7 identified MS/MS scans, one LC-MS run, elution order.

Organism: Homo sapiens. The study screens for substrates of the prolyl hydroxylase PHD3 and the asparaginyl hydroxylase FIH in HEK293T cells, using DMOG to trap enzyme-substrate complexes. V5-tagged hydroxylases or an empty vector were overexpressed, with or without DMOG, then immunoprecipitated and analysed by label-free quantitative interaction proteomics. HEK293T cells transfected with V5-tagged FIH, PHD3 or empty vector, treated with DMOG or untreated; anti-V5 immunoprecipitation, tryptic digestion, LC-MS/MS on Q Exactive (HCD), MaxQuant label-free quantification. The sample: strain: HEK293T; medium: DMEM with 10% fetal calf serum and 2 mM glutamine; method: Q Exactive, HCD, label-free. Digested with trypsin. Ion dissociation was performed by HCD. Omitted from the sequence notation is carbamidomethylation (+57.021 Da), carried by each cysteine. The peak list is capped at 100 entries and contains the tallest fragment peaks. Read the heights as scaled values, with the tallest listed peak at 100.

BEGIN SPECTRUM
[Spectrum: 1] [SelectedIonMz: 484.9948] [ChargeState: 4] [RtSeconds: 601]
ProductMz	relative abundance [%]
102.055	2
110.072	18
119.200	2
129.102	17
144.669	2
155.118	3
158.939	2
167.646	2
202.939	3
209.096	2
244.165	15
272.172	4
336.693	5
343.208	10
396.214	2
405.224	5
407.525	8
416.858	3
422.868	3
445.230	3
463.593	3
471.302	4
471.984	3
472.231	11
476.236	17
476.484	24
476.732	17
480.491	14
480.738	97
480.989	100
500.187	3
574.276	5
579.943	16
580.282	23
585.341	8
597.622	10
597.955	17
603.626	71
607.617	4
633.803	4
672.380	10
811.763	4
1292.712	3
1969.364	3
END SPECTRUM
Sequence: KAQREEEQEHSNKAPR
Confidence in the match: almost certain, 99%
Not ruled out: none in contention
Fragment annotation: 272.172 is y2, 343.208 is y3, 471.302 is y4, 585.341 is y5, 672.380 is y6, 336.693 is y6++, 405.224 is y7++, 579.943 is y14+++, 603.626 is y15+++, 396.214 is y7-H2O++, 480.491 is prec-H2O++++, 480.738 is prec-NH3++++, 102.055 is imm E, 110.072 is imm H, 480.989 is prec-NH3++++ iso1, 580.282 is y14+++ iso1

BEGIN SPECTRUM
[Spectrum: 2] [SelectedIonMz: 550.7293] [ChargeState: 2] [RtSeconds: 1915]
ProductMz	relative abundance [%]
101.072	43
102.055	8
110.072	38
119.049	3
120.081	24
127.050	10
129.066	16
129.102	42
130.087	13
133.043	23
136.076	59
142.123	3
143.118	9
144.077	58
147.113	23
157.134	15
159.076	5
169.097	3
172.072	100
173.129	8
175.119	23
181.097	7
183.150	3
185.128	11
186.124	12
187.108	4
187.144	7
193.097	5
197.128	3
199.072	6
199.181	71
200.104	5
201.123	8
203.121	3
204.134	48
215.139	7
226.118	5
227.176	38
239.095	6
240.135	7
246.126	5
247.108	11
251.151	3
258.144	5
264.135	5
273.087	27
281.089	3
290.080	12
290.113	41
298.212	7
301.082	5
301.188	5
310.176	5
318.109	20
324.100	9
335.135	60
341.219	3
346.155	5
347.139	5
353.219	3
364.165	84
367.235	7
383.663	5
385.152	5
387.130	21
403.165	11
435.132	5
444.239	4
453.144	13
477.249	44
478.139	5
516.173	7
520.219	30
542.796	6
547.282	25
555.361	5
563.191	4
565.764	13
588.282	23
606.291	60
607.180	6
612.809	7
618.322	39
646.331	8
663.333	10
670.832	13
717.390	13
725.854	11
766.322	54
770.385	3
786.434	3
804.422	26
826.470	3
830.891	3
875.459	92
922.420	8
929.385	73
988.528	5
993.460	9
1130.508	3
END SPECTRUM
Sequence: [+43.0058]-QYCELCGK
Confidence in the match: almost certain, 99%
Not ruled out: none in contention
Fragment annotation: 147.113 is y1, 204.134 is y2, 364.165 is y3, 477.249 is y4, 606.291 is y5, 766.322 is y6, 383.663 is y6++, 929.385 is y7, 172.072 is b1, 335.135 is b2, 129.102 is y1-H2O, 130.087 is y1-NH3, 186.124 is y2-H2O, 187.108 is y2-NH3, 346.155 is y3-H2O, 347.139 is y3-NH3, 588.282 is y5-H2O, 318.109 is b2-NH3, 478.139 is b3-NH3, 607.180 is b4-NH3, 144.077 is a1, 290.080 is internal CE, 324.100 is internal YC, 385.152 is internal CEL-H2O, 403.165 is internal CEL, 435.132 is internal YCE-H2O, 453.144 is internal YCE, 563.191 is internal CELC, 101.072 is imm Q, 102.055 is imm E, 133.043 is imm C(cam), 136.076 is imm Y

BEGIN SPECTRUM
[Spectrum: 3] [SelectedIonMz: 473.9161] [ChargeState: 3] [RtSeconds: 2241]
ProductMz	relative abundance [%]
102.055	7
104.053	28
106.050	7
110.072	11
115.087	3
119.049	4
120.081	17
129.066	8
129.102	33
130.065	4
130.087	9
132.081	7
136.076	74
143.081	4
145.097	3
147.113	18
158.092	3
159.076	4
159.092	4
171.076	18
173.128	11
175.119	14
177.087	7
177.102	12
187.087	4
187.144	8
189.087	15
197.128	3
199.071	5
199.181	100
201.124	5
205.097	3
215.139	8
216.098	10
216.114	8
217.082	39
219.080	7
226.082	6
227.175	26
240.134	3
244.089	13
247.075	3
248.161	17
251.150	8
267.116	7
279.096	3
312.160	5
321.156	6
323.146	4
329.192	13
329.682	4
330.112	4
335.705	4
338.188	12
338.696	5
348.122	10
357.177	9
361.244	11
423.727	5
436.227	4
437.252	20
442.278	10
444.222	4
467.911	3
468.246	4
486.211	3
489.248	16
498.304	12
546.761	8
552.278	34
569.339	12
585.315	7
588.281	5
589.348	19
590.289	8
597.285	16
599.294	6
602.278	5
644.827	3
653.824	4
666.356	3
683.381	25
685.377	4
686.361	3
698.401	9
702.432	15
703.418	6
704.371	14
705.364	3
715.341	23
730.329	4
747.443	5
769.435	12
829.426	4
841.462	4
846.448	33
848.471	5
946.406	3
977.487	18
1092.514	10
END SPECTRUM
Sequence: LLTDMYNAHLTK
Confidence in the match: almost certain, 99%
Not ruled out: none in contention
Fragment annotation: 147.113 is y1, 248.161 is y2, 361.244 is y3, 498.304 is y4, 569.339 is y5, 683.381 is y6, 846.448 is y7, 423.727 is y7++, 977.487 is y8, 489.248 is y8++, 1092.514 is y9, 546.761 is y9++, 597.285 is y10++, 653.824 is y11++, 227.175 is b2, 129.102 is y1-H2O, 130.087 is y1-NH3, 666.356 is y6-NH3, 829.426 is y7-NH3, 588.281 is y10-H2O++, 644.827 is y11-H2O++, 199.181 is a2, 467.911 is prec-H2O+++, 187.144 is internal LT-CO, 189.087 is internal TD-CO, 197.128 is internal LT-H2O, 199.071 is internal TD-H2O, 215.139 is internal LT, 217.082 is internal TD, 219.080 is internal DM-CO, 247.075 is internal DM, 251.150 is internal HL, 323.146 is internal NAH, 330.112 is internal TDM-H2O, 348.122 is internal TDM, 436.227 is internal NAHL, 486.211 is internal YNAH, 104.053 is imm M, 110.072 is imm H, 136.076 is imm Y, 468.246 is prec-H2O+++ iso1

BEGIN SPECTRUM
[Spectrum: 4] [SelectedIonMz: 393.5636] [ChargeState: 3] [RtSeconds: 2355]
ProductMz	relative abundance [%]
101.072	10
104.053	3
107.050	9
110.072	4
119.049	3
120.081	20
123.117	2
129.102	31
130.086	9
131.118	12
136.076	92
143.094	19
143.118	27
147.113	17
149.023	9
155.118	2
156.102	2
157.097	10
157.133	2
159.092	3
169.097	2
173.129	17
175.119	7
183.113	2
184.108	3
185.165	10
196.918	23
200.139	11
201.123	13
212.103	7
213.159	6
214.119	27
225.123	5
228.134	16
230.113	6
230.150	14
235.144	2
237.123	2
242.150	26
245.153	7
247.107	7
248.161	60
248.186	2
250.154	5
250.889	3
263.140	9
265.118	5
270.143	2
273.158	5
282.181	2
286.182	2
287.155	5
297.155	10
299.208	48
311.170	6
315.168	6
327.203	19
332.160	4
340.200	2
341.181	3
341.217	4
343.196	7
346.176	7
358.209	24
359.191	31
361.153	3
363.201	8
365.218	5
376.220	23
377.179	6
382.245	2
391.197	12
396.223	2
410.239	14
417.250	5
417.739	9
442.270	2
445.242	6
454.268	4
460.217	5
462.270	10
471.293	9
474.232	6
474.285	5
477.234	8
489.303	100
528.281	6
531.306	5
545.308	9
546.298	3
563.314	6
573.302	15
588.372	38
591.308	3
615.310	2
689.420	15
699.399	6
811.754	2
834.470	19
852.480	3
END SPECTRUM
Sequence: VGGIYTVLQTK
Confidence in the match: highly likely, 85%
Not ruled out: VGGIYTVIQTK (less likely, 15%)
Fragment annotation for the first candidate: 147.113 is y1, 248.161 is y2, 376.220 is y3, 489.303 is y4, 245.153 is y4++, 588.372 is y5, 689.420 is y6, 852.480 is y7, 157.097 is b2, 214.119 is b3, 327.203 is b4, 130.086 is y1-NH3, 230.150 is y2-H2O, 358.209 is y3-H2O, 359.191 is y3-NH3, 471.293 is y4-H2O, 834.470 is y7-H2O, 417.739 is y7-H2O++, 474.285 is y8-H2O++, 531.306 is y10-H2O++, 573.302 is b6-H2O, 129.102 is a2, 299.208 is a4, 173.129 is internal TV-CO, 183.113 is internal TV-H2O, 185.165 is internal VL-CO, 201.123 is internal TV, 212.103 is internal QT-H2O, 213.159 is internal VL, 228.134 is internal GGI, 230.113 is internal QT, 237.123 is internal YT-CO, 242.150 is internal LQ, 247.107 is internal YT-H2O, 265.118 is internal YT, 341.217 is internal VLQ, 343.196 is internal LQT, 391.197 is internal GGIY, 101.072 is imm Q, 136.076 is imm Y

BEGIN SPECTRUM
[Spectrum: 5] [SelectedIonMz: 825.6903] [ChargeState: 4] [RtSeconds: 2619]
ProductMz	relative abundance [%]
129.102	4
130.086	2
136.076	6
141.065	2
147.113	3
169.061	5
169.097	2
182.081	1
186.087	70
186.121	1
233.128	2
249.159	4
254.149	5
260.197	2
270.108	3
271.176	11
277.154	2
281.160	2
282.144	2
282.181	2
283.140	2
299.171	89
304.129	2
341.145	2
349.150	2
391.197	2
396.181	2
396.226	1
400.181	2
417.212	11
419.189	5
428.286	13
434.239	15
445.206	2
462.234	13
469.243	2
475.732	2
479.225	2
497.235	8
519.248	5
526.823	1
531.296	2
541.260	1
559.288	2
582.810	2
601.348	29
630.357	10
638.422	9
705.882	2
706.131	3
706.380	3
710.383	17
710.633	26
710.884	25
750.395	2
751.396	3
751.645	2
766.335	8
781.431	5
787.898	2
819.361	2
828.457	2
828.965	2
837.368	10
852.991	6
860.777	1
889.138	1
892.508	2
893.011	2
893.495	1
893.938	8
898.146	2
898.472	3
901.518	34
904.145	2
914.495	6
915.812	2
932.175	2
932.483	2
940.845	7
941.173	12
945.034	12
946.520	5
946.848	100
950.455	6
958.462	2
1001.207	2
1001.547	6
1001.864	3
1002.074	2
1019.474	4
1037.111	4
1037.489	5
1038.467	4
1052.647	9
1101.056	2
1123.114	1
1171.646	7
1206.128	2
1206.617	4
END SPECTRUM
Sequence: ANLYPPSNTPGDALSPGGGLRPN[+0.9840]GQTKPLPALK
Confidence in the match: highly likely, 90%
Not ruled out: none in contention
Fragment annotation: 147.113 is y1, 260.197 is y2, 428.286 is y4, 638.422 is y6, 1052.647 is y10, 526.823 is y10++, 852.991 is y17++, 901.518 is y18++, 601.348 is y18+++, 945.034 is y19++, 630.357 is y19+++, 1123.114 is y23++, 1171.646 is y24++, 781.431 is y24+++, 914.495 is y28+++, 946.848 is y29+++, 186.087 is b2, 299.171 is b3, 462.234 is b4, 559.288 is b5, 958.462 is b9, 129.102 is y1-H2O, 130.086 is y1-NH3, 892.508 is y18-H2O++, 893.011 is y18-NH3++, 169.061 is b2-NH3, 281.160 is b3-H2O, 282.144 is b3-NH3, 445.206 is b4-NH3, 271.176 is a3, 434.239 is a4, 531.296 is a5, 169.097 is internal PA, 249.159 is internal LY-CO, 270.108 is internal PGD, 277.154 is internal LY, 282.181 is internal LPA, 341.145 is internal PGDA, 391.197 is internal NLY, 400.181 is internal PSNT, 497.235 is internal PPSNT, 541.260 is internal PGDALS, 136.076 is imm Y

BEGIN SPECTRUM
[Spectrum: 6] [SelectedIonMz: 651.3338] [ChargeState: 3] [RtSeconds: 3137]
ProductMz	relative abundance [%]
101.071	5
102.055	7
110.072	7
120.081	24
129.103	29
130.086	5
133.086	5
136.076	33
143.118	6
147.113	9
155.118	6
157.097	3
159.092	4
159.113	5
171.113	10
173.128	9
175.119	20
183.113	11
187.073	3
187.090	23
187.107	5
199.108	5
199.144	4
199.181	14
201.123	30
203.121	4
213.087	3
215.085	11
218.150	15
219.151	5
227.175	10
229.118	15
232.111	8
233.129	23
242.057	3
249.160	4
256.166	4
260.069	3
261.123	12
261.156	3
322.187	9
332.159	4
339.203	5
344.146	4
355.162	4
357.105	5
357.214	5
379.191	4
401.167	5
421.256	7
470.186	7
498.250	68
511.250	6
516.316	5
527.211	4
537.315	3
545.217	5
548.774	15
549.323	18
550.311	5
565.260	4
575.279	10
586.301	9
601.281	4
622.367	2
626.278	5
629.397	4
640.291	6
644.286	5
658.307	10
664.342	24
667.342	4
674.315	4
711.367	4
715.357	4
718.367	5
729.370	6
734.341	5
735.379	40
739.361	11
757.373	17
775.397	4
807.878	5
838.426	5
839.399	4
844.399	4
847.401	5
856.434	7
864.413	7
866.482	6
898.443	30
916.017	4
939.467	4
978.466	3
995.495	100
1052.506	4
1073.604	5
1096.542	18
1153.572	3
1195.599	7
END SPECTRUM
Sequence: LDDGSIGVVTPYADQVFR
Confidence in the match: almost certain, 99%
Not ruled out: none in contention
Fragment annotation: 175.119 is y1, 322.187 is y2, 421.256 is y3, 664.342 is y5, 735.379 is y6, 898.443 is y7, 995.495 is y8, 498.250 is y8++, 1096.542 is y9, 548.774 is y9++, 1195.599 is y10, 229.118 is b2, 344.146 is b3, 401.167 is b4, 601.281 is b6, 658.307 is b7, 757.373 is b8, 856.434 is b9, 978.466 is y8-NH3, 667.342 is y12-H2O++, 470.186 is b5-H2O, 640.291 is b7-H2O, 739.361 is b8-H2O, 838.426 is b9-H2O, 201.123 is a2, 129.103 is internal GV-CO, 143.118 is internal IG-CO, 157.097 is internal GV, 171.113 is internal IG, 187.073 is internal AD, 199.108 is internal TP, 199.144 is internal VV, 233.129 is internal PY-CO, 256.166 is internal GVV, 261.123 is internal PY, 332.159 is internal PYA, 357.214 is internal SIGV, 674.315 is internal PYADQV, 101.071 is imm Q, 120.081 is imm F, 136.076 is imm Y

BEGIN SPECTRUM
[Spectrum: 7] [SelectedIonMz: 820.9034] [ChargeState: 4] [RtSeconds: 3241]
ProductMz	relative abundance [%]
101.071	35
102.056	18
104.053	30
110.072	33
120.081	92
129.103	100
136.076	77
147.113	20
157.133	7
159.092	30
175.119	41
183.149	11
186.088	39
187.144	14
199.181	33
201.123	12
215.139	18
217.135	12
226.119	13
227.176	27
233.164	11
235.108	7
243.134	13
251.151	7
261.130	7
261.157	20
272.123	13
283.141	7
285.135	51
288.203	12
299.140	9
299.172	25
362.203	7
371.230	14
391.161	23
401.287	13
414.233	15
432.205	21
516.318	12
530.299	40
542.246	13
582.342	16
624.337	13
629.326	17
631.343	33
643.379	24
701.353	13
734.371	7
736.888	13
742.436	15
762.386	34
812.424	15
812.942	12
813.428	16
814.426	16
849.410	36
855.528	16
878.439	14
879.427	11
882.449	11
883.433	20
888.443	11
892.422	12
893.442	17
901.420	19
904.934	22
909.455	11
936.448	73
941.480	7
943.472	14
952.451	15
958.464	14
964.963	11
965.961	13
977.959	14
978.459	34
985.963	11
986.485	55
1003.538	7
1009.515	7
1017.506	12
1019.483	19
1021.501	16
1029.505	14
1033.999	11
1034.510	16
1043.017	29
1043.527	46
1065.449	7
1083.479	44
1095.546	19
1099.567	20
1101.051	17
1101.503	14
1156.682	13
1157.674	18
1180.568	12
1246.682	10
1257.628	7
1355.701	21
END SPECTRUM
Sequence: GDKITWIEGKEPGCETIGLLM[+15.9949]SSMDDLIR
Confidence in the match: almost certain, 99%
Not ruled out: none in contention
Fragment annotation: 175.119 is y1, 288.203 is y2, 401.287 is y3, 516.318 is y4, 631.343 is y5, 762.386 is y6, 849.410 is y7, 936.448 is y8, 1083.479 is y9, 542.246 is y9++, 414.233 is b4, 701.353 is b6, 943.472 is b8, 1257.628 is b11, 629.326 is b11++, 901.420 is b16++, 986.485 is b18++, 1043.017 is b19++, 1099.567 is b20++, 1019.483 is y9-CH4SO, 283.141 is b3-H2O, 892.422 is b16-H2O++, 977.959 is b18-NH3++, 1033.999 is b19-H2O++, 1034.510 is b19-NH3++, 102.056 is imm E, 104.053 is imm M, 159.092 is imm W, 1043.527 is b19++ iso1